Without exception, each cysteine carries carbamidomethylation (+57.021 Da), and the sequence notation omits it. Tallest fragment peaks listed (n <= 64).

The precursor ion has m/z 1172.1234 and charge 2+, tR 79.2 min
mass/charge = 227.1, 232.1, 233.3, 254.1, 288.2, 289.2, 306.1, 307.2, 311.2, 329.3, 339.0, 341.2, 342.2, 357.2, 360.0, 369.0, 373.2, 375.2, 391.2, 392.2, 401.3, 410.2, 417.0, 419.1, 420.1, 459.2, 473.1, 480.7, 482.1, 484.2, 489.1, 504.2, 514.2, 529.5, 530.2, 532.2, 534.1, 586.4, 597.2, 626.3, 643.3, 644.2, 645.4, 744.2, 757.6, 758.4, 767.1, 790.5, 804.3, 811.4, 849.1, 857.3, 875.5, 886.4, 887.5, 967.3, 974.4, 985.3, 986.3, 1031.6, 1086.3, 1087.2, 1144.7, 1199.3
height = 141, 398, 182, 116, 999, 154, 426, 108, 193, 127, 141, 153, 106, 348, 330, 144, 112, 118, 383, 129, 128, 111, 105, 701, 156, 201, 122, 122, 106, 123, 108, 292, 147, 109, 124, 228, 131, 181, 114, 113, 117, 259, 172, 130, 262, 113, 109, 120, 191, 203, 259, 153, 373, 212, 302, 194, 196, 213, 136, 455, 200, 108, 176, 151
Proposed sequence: EAGVVSEIVADEIGVAAM(ox)LLGAGR
Probability correct: 90%
Modified residues: oxidation on M18 | Theoretical neutral mass: 2342.2152 Da | Precursor mass error: +7.3 ppm | Share of listed intensity explained: 22% | Cleavages seen: 9 of 23 | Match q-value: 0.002 | Protein: Pyrimidine-nucleoside phosphorylase (pdp, P39142) | Location: 342-365 | Measured neutral mass: 2342.232 Da | Order not shown by the fragments: E1-V4, V5-E12, A17-M18, G21-A22, G23-R24
Peak assignments:
232.1	y2
360.0	y4
586.4	y6
804.3	y8
875.5	y9
974.4	y10
1031.6	y11
1144.7	y12
357.2	b4
644.2	a7

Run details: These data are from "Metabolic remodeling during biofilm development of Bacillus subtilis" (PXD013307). Organism(s): Bacillus subtilis subsp. subtilis NCIB 3610 = ATCC 6051 = DSM 10. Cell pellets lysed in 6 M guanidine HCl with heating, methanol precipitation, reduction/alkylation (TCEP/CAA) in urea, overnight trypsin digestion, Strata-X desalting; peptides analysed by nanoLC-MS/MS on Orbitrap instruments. enzyme=trypsin. Fragmentation technique: HCD. Expect fragment mass errors of up to 0.5 m/z.